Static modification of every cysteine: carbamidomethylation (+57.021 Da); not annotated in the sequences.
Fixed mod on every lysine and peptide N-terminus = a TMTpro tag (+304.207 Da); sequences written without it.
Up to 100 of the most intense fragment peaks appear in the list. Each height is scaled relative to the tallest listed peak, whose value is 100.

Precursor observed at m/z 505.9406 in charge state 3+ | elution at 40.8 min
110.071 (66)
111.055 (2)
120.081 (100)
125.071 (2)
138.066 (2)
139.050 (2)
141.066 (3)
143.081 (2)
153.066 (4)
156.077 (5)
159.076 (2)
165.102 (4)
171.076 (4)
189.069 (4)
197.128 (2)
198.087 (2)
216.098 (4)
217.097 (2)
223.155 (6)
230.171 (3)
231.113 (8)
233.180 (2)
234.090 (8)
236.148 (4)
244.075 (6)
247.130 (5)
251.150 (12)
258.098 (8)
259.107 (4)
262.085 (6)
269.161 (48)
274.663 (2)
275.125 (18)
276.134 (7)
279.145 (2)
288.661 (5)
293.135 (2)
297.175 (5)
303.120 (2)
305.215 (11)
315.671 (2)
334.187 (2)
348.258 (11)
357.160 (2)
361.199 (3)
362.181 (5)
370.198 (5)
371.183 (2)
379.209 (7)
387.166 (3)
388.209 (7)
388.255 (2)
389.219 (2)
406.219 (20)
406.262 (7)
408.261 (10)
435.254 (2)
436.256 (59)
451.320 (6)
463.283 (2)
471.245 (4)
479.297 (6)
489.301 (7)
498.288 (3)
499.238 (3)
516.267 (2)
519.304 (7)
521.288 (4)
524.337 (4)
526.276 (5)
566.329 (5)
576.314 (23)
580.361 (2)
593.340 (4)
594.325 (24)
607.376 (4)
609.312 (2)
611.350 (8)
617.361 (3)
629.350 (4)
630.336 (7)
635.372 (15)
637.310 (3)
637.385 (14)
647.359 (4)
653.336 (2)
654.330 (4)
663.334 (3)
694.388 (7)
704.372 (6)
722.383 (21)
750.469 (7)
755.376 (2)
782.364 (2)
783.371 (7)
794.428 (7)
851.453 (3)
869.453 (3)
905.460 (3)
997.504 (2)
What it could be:
* MASQFQIHHL: 99%
Theoretical neutral mass: 1514.7989 Da; Explained intensity: 66%; Cleavages seen: 7 of 9; Protein's organism: Homo sapiens; Precursor neutral mass: 1514.800 Da; Cleavage: one end was not made by the enzyme
Annotated peaks:
269.161 → y2+
406.219 → y3+
519.304 → y4+
647.359 → y5+
794.428 → y6+
436.256 → b1+
594.325 → b3+
722.383 → b4+
869.453 → b5+
997.504 → b6+
251.150 → y2-H2O+
388.209 → y3-H2O+
630.336 → y5-NH3+
315.671 → y5-NH3++
905.460 → y7-NH3+
576.314 → b3-H2O+
704.372 → b4-H2O+
851.453 → b5-H2O+
408.261 → a1+
479.297 → a2+
566.329 → a3+
694.388 → a4+
141.066 → internal-AS-H2O
159.076 → internal-AS
198.087 → internal-SQ-H2O
216.098 → internal-SQ
247.130 → internal-HH-CO
275.125 → internal-HH
276.134 → internal-QF
379.209 → internal-QIH
389.219 → internal-FQI
516.267 → internal-QIHH
526.276 → internal-FQIH
110.071 → Imm-H
120.081 → Imm-F
305.215 → whole tag

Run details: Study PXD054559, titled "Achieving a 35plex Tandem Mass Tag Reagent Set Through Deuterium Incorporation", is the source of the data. The sample derives from Homo sapiens. Proteolysis: trypsin. Frag. method: HCD.